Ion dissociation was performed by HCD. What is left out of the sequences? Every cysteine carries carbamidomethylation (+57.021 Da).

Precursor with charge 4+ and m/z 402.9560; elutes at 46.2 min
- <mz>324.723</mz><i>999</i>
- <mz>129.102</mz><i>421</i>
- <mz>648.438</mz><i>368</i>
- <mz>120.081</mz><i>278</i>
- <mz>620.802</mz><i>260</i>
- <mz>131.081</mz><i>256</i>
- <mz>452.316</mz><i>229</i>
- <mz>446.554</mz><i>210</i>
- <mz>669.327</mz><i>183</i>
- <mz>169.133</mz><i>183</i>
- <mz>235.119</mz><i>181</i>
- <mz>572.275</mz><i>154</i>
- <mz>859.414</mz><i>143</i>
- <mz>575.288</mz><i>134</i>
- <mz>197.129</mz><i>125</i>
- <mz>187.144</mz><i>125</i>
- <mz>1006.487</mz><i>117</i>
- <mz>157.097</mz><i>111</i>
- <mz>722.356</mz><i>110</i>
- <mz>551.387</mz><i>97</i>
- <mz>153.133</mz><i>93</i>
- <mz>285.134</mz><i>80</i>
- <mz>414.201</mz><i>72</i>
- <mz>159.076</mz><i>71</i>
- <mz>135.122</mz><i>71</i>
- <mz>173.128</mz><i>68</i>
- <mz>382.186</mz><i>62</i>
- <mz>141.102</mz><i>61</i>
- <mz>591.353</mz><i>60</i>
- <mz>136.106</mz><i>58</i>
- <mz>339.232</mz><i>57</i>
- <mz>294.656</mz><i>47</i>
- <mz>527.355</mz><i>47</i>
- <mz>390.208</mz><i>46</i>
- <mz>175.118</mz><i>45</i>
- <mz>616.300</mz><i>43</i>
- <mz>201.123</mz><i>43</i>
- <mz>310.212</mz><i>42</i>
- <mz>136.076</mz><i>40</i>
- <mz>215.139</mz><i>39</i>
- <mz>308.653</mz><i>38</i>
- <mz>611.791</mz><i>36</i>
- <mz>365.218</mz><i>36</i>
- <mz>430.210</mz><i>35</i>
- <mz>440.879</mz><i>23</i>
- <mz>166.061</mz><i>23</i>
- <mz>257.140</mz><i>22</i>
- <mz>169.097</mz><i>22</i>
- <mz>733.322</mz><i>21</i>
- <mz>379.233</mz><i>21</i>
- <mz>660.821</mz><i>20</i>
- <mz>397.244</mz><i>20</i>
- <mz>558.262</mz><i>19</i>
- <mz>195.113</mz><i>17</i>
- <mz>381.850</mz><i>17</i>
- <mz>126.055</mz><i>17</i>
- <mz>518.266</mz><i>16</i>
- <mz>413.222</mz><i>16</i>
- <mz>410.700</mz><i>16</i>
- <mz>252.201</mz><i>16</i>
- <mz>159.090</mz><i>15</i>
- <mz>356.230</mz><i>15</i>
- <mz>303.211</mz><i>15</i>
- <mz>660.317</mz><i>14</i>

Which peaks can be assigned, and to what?
y1 +R 175.12; y3 +TN 390.21; y4 +Q 518.27; y5 +G 575.29; y6 +F 722.36; y7 +H 859.41; y7(2+) 430.21; y8 +F 1006.49; y9(2+) +H 572.28; y9(3+) 381.85; y10(2+) +P 620.80; y10(3+) 414.20; y11(2+) +P 669.33; y11(3+) 446.55; b2 +LS 201.12; b12(2+) 660.82; y5-NH3 558.26; y10-H2O(2+) 611.79; y11-H2O(2+) 660.32; a2 173.13; int(PHF) 382.19; int(PPHFH) 616.30; F immonium 120.08

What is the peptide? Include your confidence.
LSAPPHFHFGQTNR
Confidence: 99%
Runners-up: none

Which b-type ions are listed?
b2 and b12.